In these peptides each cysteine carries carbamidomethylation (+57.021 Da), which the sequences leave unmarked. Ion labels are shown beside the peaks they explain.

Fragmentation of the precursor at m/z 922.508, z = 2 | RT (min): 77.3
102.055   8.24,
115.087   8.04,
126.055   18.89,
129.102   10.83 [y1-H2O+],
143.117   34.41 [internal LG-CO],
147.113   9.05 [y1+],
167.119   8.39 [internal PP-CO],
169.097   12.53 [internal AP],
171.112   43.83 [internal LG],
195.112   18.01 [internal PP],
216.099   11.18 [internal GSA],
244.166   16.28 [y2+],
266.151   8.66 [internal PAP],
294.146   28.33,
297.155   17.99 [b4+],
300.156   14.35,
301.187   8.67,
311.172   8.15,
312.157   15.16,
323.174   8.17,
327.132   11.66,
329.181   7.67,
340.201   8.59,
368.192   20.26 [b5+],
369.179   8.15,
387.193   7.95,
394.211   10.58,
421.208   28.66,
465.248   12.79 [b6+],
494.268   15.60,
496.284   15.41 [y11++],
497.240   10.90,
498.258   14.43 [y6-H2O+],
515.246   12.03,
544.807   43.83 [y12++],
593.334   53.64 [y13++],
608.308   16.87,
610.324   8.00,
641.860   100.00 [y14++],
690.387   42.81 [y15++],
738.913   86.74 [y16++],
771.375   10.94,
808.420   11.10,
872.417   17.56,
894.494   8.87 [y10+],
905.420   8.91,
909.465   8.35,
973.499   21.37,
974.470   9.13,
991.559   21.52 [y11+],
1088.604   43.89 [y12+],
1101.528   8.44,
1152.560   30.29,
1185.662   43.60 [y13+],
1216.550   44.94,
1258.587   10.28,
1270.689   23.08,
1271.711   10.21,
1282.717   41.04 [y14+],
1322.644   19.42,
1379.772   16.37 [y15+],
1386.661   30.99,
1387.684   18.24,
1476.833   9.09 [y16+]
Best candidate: AGAPAPPPPPPPPALGGSAPK
Confidence: firm
Other candidates: none found
Modifications: none
Calculated monoisotopic mass: 1842.9992 Da
Matched intensity: 58%
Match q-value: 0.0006
Residues the ladder does not order: A1-P4, P12-A19

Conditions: Digestion: trypsin. Precursors were fragmented using HCD.